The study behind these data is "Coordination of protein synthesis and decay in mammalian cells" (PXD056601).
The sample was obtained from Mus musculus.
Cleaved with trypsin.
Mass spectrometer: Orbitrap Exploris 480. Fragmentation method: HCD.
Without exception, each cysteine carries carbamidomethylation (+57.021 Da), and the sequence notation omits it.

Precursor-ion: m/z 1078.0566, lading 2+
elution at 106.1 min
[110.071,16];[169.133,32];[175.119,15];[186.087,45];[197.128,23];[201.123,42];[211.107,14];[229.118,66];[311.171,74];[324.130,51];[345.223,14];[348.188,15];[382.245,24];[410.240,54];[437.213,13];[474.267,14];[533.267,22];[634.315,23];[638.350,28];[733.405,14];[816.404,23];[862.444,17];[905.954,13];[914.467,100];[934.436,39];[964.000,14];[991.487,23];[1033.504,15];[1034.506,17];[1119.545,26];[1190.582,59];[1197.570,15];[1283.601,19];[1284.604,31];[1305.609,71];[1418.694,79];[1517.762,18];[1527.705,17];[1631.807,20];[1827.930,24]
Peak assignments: 175.12 [y1], 345.22 [y3], 474.27 [y4], 733.41 [y6], 862.44 [y7], 991.49 [y8], 1119.55 [y9], 1190.58 [y10], 1305.61 [y11], 1418.69 [y12], 1517.76 [y13], 1631.81 [y14], 816.40 [y14++], 1827.93 [y16], 914.47 [y16++], 964.00 [y17++], 229.12 [b2], 638.35 [b6], 905.95 [b16++], 211.11 [b2-H2O], 201.12 [a2], 169.13 [VP-CO internal], 197.13 [VP internal], 311.17 [PVN internal], 410.24 [VPVN internal]
ID: EVVPVNVLDAQEEMKEVAR
Probability correct: 99%
Calculated mass: 2154.0991 Da; Precursor mass error: -0.2 ppm; Backbone bonds with an ion: 14 of 18; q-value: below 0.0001; Source protein: Bifunctional glutamate/proline--tRNA ligase (Eprs1, Q8CGC7); Protein positions: 514-532; Taxon: Mus musculus; Observed mass: 2154.099 Da; Residues the ladder does not order: E1-V2, P4-V5, M14-K15, V17-A18
Probably co-isolated: GQIEEAGWSYVGGWTGQGGSK (2+), giving 186.09 [b2], 348.19 [y4], 533.27 [y6], 634.32 [y7], 934.44 [y10], 1033.50 [y11], 1283.60 [y13]